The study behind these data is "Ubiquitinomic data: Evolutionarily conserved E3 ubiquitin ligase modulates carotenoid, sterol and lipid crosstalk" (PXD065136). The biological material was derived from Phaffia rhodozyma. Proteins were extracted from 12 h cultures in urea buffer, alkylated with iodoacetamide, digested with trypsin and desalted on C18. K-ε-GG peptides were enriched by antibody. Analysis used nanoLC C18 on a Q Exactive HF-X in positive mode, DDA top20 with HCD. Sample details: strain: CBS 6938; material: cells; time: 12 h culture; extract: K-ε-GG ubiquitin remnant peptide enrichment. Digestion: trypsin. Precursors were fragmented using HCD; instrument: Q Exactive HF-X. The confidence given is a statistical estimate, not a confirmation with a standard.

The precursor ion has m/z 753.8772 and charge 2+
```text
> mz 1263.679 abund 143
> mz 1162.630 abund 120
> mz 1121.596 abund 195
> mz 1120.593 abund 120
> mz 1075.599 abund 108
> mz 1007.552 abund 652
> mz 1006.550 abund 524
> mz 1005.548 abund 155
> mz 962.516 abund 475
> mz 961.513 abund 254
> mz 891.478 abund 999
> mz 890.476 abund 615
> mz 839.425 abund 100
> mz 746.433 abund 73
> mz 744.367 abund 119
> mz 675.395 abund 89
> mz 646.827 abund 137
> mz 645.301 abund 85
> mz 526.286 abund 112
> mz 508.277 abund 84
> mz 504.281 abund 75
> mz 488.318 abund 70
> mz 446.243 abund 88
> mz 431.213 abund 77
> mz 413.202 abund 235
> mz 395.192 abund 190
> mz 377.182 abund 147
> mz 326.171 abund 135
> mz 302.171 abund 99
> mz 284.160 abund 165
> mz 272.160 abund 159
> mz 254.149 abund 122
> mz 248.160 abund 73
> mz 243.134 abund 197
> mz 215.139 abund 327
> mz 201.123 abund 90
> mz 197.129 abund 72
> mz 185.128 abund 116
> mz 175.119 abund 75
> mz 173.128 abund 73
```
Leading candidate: (ac)-ATPNELGK(gg)YETK, probability 0.50; alternatively (ac)-ATPNELGKYETK(gg), probability 0.35
These differ only in where the modification sits.
Protein: Opt oligopeptide transporter (A0A0F7SGX3)
Organism: Phaffia rhodozyma
Precursor neutral mass: 1505.740 Da
Peak identities (best match): a3 (284.16) | y10++ (646.83) | y6 (839.43) | y2 (248.16)